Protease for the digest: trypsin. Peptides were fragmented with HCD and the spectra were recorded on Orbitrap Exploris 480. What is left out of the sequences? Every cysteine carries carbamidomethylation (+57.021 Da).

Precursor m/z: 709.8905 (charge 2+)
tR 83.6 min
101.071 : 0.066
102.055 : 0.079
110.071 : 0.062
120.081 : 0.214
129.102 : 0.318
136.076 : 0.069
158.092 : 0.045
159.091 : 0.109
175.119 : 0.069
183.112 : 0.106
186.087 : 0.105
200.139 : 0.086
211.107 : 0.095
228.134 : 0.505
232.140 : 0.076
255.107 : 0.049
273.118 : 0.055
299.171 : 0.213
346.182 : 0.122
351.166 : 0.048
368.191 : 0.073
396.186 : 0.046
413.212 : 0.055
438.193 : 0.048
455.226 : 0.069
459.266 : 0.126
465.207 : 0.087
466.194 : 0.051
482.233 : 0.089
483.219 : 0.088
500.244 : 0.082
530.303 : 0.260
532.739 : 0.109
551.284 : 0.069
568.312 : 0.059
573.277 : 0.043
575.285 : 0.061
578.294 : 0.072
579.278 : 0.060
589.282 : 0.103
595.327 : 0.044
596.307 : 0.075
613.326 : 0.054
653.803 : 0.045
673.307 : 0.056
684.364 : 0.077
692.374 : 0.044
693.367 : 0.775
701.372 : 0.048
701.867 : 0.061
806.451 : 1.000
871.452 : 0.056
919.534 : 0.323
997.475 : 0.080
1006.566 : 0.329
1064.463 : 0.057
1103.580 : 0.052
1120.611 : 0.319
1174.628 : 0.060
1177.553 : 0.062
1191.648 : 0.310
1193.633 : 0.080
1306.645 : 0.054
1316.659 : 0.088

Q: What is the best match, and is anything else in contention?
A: LNANSIIYALNGR
Certainty: 99%

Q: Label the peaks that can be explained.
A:
136.076: imm. Y
158.092: y_1-NH3
175.119: y_1
186.087: int(NA)
200.139: a_2
211.107: b_2-NH3
228.134: b_2
232.140: y_2
255.107: int(ANS-H2O)
273.118: int(ANS)
299.171: b_3
346.182: y_3
396.186: b_4-NH3
413.212: b_4
459.266: y_4
482.233: b_5-H2O
483.219: b_5-NH3
500.244: b_5
530.303: y_5
596.307: b_6-NH3
613.326: b_6
693.367: y_6
701.372: prec-NH3++
701.867: prec-NH3++ iso1
806.451: y_7
919.534: y_8
1006.566: y_9
1103.580: y_10-NH3
1120.611: y_10
1174.628: y_11-NH3
1191.648: y_11

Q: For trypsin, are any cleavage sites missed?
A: None.

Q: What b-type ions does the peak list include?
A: b2, b3, b4, b5 and b6.